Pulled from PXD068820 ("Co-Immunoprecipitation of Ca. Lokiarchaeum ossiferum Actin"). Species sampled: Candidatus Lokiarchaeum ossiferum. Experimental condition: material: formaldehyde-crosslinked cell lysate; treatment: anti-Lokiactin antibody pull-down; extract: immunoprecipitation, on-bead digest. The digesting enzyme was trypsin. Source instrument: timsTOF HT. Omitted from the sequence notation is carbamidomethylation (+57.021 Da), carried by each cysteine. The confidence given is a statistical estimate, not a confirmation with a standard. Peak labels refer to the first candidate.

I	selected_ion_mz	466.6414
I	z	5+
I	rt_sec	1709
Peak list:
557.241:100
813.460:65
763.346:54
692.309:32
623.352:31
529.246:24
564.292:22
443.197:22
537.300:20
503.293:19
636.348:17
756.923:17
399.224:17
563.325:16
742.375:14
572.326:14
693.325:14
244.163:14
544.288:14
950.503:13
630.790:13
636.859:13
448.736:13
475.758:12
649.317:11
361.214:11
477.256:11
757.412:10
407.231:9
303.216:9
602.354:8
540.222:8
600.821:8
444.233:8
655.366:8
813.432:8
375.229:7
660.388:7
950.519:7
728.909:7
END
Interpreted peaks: 303.216 [y2], 503.293 [y4], 602.354 [y5], 813.460 [y7], 407.231 [y7²⁺], 950.519 [y8], 475.758 [y8²⁺], 544.288 [y9²⁺], 636.348 [y11²⁺], 756.923 [y14²⁺], 537.300 [y15³⁺], 443.197 [b3], 557.241 [b4], 540.222 [b4-NH3], 529.246 [a4]
Candidate: [+43.0058]-RDQNYPGAIAIHHPNVAEKR
Est. probability: 85%
Other possibilities: something unlisted [15%]
Modified residues: carbamylation on the N-terminus
Chemical formula: C100H157N35O30
Precursor error: -5.5 ppm
Matched intensity: 48%
Source protein: Protease 1 (P15636)
Precursor neutral mass: 2328.171 Da
Residues whose order the peaks leave open: R1-Q3, G7-I9, A10-I11, P14-N15, A17-E18, K19-R20